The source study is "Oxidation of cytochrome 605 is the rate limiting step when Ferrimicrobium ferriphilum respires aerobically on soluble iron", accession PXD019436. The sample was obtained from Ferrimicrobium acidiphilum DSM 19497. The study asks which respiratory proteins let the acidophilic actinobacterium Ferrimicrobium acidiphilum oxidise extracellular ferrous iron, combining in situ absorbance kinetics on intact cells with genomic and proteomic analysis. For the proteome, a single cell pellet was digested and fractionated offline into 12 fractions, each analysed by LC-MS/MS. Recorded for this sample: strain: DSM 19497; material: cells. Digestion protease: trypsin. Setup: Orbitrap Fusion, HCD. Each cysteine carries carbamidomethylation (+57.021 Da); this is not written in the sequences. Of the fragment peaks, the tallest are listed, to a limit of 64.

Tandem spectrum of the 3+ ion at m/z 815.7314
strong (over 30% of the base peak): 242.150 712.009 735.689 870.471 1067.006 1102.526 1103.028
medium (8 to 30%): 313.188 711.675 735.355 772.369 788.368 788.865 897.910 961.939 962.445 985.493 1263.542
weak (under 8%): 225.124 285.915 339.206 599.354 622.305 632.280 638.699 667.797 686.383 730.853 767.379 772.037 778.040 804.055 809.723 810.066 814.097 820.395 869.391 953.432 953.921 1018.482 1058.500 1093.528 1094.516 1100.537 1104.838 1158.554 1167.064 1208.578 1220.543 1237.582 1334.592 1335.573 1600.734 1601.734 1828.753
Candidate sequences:
  IQAPIQGHYAEHDDPSSPEVVR, probability 99%
Modifications: none | Molecular formula: C106H161N31O36 | Error: +0.1 ppm | Matched intensity: 86% | Cleavages seen: 13 of 21 | Protein match: Carboxymethylenebutenolidase (clcD1, A0A0D8FWP9) | Protein positions: 150-171 | Stretches of unproven order: Y9-E11, H12-D13, P15-S16, P18-R22
Fragment matches: y20²⁺ isotope 1103.028 | y19²⁺ 1067.006 | y20²⁺ 1102.526 | y20³⁺ isotope 735.689 | y19³⁺ isotope 712.009 | y8 870.471 | b2 242.150 | y20³⁺ 735.355 | y19³⁺ 711.675 | b3 313.188 | y16²⁺ 897.910 | y17²⁺ isotope 962.445 | b14²⁺ isotope 788.865 | b14²⁺ 788.368 | y9 985.493 | y17²⁺ 961.939 | y17-NH3²⁺ 953.432 | y21³⁺ 778.040 | y15²⁺ 869.391 | precursor-NH3³⁺ 810.066 | b2-NH3 225.124 | y11 1237.582 | y5 599.354 | y18²⁺ 1018.482 | y14 isotope 1601.734 | y20-H2O²⁺ 1093.528 | y19-NH3²⁺ 1058.500 | y6 686.383 | b13²⁺ 730.853 | y14 1600.734 | int. PIQ 339.206